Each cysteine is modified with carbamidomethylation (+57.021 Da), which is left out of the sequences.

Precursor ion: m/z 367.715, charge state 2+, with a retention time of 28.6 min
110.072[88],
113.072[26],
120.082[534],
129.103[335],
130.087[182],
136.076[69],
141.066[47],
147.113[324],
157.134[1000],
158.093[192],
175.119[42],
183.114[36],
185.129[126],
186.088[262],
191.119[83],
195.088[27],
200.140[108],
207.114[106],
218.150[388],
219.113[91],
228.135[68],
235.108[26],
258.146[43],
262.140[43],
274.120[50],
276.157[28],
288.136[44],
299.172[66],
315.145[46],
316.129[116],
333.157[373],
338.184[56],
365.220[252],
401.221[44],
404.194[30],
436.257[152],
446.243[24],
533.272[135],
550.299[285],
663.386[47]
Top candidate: ALNAFAK (prob. 99%)
Intensity explained: 84% | Cleavages seen: 6 of 6
Annotation:
110.072[88] unassigned,
113.072[26] unassigned,
120.082[534] Imm-F,
129.103[335] y1-H2O,
130.087[182] y1-NH3,
136.076[69] unassigned,
141.066[47] unassigned,
147.113[324] y1,
157.134[1000] a2,
158.093[192] internal-NA-CO,
175.119[42] unassigned,
183.114[36] unassigned,
185.129[126] b2,
186.088[262] internal-NA,
191.119[83] internal-AF-CO,
195.088[27] unassigned,
200.140[108] y2-H2O,
207.114[106] unassigned,
218.150[388] y2,
219.113[91] internal-AF,
228.135[68] internal-LN,
235.108[26] unassigned,
258.146[43] unassigned,
262.140[43] unassigned,
274.120[50] unassigned,
276.157[28] unassigned,
288.136[44] unassigned,
299.172[66] b3,
315.145[46] unassigned,
316.129[116] unassigned,
333.157[373] internal-NAF,
338.184[56] unassigned,
365.220[252] y3,
401.221[44] unassigned,
404.194[30] internal-NAFA,
436.257[152] y4,
446.243[24] internal-LNAF,
533.272[135] y5-NH3,
550.299[285] y5,
663.386[47] y6

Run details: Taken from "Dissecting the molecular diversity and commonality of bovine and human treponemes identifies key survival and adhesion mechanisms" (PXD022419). The sample: material: cell pellet. Protease: trypsin. Instrument | Q Exactive.